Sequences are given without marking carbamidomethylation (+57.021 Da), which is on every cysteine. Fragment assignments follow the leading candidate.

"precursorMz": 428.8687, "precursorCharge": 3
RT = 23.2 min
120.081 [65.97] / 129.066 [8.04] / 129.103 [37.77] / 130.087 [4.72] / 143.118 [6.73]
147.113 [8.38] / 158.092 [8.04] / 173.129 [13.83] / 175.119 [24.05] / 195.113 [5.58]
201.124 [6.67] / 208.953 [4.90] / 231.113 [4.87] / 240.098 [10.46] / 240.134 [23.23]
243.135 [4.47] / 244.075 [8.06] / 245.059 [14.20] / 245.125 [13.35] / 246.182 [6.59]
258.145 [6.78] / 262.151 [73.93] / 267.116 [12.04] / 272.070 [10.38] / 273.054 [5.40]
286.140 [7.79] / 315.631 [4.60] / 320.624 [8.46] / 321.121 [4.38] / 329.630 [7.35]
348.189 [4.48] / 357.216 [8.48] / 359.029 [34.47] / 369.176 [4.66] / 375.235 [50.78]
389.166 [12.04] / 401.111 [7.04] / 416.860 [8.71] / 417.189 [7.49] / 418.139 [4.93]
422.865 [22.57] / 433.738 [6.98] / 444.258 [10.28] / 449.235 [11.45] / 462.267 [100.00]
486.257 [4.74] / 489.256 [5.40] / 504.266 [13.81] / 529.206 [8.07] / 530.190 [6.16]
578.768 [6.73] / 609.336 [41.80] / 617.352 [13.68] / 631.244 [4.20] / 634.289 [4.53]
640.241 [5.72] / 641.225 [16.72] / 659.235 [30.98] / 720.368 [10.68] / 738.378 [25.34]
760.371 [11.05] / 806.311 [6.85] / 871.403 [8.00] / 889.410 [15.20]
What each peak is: 175.12 [y1 +R], 262.15 [y2 +S], 375.24 [y3 +I], 462.27 [y4 +S], 609.34 [y5 +F], 738.38 [y6 +E], 433.74 [y7 2+ +K], 158.09 [y1-NH3], 245.13 [y2-NH3], 444.26 [y4-H2O], 720.37 [y6-H2O], 489.26 [y8-H2O 2+], 272.07 [b2-H2O], 273.05 [b2-NH3], 401.11 [b3-H2O], 529.21 [b4-H2O], 530.19 [b4-NH3], 659.24 [b5-NH3], 329.63 [b5-H2O 2+], 422.87 [prec-H2O 3+], 173.13 [internal SI-CO], 201.12 [internal SI], 240.13 [internal EK-H2O], 258.15 [internal EK], 120.08 [imm(F)]
Top hit: Q[Deamidated]CEKEFSISR, 99%
Modified residues: deamidation on Q1
Intensity explained: 61%
Source protein: RUN and FYVE domain-containing protein 1 (RUFY1, Q96T51)
Residues: 650-659
Protein's organism: Homo sapiens
Measured neutral mass: 1283.584 Da
Residues the ladder does not order: Q1-E3

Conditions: The sample material stems from Homo sapiens. enzyme=trypsin. Fragmentation technique: HCD.